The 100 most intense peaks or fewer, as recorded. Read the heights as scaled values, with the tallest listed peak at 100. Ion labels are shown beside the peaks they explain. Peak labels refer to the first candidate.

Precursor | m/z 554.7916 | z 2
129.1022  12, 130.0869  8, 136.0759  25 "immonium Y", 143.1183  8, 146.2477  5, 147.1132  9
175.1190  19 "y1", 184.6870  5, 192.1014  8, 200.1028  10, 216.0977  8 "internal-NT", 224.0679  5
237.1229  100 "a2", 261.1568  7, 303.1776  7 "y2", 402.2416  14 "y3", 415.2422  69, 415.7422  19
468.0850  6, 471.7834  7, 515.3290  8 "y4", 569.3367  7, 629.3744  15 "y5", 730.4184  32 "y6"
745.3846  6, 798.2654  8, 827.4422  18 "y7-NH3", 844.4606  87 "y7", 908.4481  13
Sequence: TYNTNLVQR (99%)
Mods: none
Calculated mass: 1107.5673 Da
Precursor mass error: +1.2 ppm
Backbone bonds with an ion: 7 of 8
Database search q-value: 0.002
From protein: Glucan endo-1,3-beta-glucosidase, acidic-like (OLEA9_A106246, A0A8S0UQC7)
Location: 285-293
Precursor neutral mass: 1107.569 Da
Residues whose order the peaks leave open: T1-Y2

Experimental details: The analysed material came from Olea europaea subsp. europaea. Sample details: strain: cultivar Galega vulgar, embryogenic line; material: conditioned culture medium (secretome). Proteins were cut into peptides with trypsin. Which instrument? Orbitrap Exploris 240.